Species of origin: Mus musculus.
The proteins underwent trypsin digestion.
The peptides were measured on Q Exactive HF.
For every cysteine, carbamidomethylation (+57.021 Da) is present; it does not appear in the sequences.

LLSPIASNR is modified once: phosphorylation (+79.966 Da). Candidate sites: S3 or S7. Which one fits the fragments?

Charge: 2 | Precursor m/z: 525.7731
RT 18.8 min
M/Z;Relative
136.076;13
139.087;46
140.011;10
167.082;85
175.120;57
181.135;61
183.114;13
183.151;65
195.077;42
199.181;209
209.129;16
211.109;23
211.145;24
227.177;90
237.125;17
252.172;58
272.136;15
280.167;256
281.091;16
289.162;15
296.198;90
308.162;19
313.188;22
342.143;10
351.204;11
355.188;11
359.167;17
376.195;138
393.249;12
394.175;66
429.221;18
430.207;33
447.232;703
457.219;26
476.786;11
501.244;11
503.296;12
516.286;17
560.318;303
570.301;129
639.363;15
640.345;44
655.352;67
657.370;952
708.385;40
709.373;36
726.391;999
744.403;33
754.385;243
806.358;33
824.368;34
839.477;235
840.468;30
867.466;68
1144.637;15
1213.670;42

Fits S3, not S7: y4 at 447.232, y5 at 560.318 and y6 at 657.370. Assigned site S3: LLS(ph)PIASNR.

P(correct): 99%
Peaks accounted for:
175.12 → y1
183.15 → int PI-CO
199.18 → a2
211.15 → int PI
227.18 → b2
272.14 → y2-NH3
281.09 → int LS(ph)
289.16 → y2
296.20 → b3-H3PO4
359.17 → y3-NH3
376.20 → y3
393.25 → b4-H3PO4
394.18 → b3
429.22 → y4-H2O
430.21 → y4-NH3
447.23 → y4
476.79 → prec-H3PO4^2
560.32 → y5
639.36 → y6-H2O
640.35 → y6-NH3
657.37 → y6
726.39 → y7-H3PO4
806.36 → y7-H2O
824.37 → y7
839.48 → y8-H3PO4